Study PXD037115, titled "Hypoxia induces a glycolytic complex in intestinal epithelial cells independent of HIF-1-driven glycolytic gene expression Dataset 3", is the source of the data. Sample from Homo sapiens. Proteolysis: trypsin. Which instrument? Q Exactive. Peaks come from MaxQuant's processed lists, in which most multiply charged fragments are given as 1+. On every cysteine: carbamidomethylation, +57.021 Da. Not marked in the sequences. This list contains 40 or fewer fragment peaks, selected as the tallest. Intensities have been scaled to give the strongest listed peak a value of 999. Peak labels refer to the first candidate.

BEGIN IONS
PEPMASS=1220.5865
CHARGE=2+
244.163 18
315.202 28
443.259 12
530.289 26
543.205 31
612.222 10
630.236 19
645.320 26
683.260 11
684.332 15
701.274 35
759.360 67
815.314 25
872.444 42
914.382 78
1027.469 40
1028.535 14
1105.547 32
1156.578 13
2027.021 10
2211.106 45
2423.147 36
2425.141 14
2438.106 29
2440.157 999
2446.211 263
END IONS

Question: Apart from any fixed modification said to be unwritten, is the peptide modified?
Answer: Modified: yes (formylation on K15).

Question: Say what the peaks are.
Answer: {"2440.157": "p", "914.382": "b9", "759.360": "y7", "872.444": "y8", "1027.469": "b10", "701.274": "b7", "1105.547": "y21++", "543.205": "b5", "315.202": "y3", "645.320": "y6", "530.289": "y5", "815.314": "b8", "630.236": "b6", "244.163": "y2", "1028.535": "y9", "1156.578": "y10", "443.259": "y4", "683.260": "b7-H2O", "612.222": "b6-H2O"}

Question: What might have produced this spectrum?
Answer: DDPSQSANVLGEAQK(+27.99)LNDSQAPK - 0.90

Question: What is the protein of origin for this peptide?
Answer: Immunoglobulin G-binding protein A (spa, P38507, Staphylococcus aureus), residues 70 to 92.

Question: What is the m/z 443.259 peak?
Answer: That peak, m/z 443.259, is y4: the last 4 residues (QAPK), charge 1+.

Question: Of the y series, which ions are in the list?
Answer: y2, y3, y4, y5, y6, y7, y8, y9, y10 and y21.

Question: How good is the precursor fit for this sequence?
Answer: A theoretical m/z of 1220.5830 puts the error at +2.9 ppm.